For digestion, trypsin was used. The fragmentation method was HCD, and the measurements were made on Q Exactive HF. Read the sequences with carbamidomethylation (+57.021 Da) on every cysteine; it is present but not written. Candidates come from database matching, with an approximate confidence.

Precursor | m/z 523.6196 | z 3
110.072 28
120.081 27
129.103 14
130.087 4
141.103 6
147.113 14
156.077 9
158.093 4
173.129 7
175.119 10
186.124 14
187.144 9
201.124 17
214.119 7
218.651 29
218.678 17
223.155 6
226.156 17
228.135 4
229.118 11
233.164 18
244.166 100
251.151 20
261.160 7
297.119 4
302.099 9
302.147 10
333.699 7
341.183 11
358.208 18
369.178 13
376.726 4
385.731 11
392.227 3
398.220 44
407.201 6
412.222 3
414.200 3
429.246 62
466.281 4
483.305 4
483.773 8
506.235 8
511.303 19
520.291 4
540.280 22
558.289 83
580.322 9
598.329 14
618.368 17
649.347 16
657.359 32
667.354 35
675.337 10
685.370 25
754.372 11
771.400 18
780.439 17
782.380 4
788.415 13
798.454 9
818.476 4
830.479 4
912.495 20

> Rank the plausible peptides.
FIHLSSLNVEANPK
Match probability: 99%
Could also be: none found

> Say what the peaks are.
147.113	y1
244.166	y2
358.208	y3
429.246	y4
558.289	y5
657.359	y6
771.400	y7
261.160	b2
398.220	b3
511.303	b4
598.329	b5
685.370	b6
798.454	b7
912.495	b8
129.103	y1-18
130.087	y1-17
226.156	y2-18
341.183	y3-17
412.222	y4-17
540.280	y5-18
754.372	y7-17
580.322	b5-18
667.354	b6-18
780.439	b7-18
233.164	a2
483.305	a4
173.129	LS-28 internal
186.124	NV-28 internal
201.124	LS internal
214.119	NV internal
223.155	IH-28 internal
228.135	LN internal
229.118	VE internal
251.151	IH internal
414.200	NVEA internal
110.072	H immonium
120.081	F immonium

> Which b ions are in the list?
b2, b3, b4, b5, b6, b7 and b8.

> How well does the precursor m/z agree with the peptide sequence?
By calculation the m/z is 523.6192, which means an error of +0.7 ppm.

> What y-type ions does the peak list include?
y1, y2, y3, y4, y5, y6 and y7.